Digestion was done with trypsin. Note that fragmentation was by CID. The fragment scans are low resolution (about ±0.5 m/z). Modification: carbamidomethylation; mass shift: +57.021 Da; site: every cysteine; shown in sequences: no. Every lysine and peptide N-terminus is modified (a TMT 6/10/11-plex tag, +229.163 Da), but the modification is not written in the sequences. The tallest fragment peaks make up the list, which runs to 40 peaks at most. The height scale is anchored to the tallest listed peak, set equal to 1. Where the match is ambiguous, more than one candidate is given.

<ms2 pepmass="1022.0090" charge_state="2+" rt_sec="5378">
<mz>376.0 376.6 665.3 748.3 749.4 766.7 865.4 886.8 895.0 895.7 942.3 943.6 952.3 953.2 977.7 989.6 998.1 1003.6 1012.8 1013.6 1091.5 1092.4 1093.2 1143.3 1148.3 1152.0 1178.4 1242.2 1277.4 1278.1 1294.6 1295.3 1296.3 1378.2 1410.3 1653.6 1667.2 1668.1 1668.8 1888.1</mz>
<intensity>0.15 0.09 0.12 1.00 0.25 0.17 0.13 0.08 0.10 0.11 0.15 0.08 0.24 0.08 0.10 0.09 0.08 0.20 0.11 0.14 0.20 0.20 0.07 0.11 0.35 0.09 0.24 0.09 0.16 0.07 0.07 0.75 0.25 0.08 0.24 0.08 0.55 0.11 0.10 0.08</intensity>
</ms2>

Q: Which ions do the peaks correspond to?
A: 376.0 is y1 +K, 665.3 is y4 +SSD, 865.4 is y6 +VT, 1091.5 is y8 +PE, 1148.3 is y9 +G, 1295.3 is y10 +F, 1410.3 is y11 +D, 1653.6 is y14 +GSV, 748.3 is b5, 952.3 is b7 +FG, 1178.4 is b9 +PE, 1277.4 is b10 +V, 1012.8 is precursor-H2O^2+, 749.4 is b5 M+1, 953.2 is b7 M+1, 1296.3 is y10 M+1

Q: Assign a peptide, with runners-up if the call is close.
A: CGSVDFGPEVTSSDK [99%]

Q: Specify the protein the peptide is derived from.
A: Vacuolar protein sorting-associated protein 33B (VPS33B, Q9H267, Homo sapiens), residues 259 to 273 (other genes whose proteins hold it: 1).